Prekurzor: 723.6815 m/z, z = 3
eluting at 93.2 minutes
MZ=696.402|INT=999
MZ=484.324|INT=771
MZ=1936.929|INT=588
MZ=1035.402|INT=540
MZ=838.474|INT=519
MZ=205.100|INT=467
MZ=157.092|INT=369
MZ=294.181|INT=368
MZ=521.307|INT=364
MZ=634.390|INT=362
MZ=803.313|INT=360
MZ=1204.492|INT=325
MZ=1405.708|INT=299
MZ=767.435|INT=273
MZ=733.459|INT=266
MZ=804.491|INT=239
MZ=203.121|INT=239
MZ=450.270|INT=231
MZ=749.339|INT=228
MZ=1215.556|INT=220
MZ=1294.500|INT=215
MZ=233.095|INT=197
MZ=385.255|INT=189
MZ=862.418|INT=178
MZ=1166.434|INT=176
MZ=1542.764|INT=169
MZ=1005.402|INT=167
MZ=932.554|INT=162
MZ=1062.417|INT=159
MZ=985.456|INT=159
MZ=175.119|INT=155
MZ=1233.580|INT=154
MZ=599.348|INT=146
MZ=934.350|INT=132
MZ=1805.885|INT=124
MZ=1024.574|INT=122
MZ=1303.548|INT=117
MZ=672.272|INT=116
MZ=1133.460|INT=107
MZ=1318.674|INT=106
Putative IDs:
* TMMYQH[Carbamidomethyl]ADMAGAAVIAGVFK (toss-up)
* TMMYQHAD[Carbamidomethyl]MAGAAVIAGVFK (long shot)
Same sequence; the site is what is uncertain.
Observed mass: 2168.023 Da
Explained peaks under the best match: a2 at 205.10 | b2 at 233.10 | y2 at 294.18 | y4 at 450.27 | y5 at 521.31 | y6 at 634.39 | y7 at 733.46 | y8 at 804.49 | y10 at 932.55 | b8 at 1035.40 | b9 at 1166.43 | b11 at 1294.50 | y17 at 1805.89 | y18 at 1936.93

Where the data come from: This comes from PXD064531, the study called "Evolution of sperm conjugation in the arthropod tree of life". Recorded for this sample: organism: Cuerna striata; material: spermatostyles (pooled from several males); extract: SDS-PAGE gel slice, in-gel tryptic digest; fraction: gel slice 4. Proteins were subjected to digestion with trypsin. What were the spectra measured on? Orbitrap Fusion Lumos.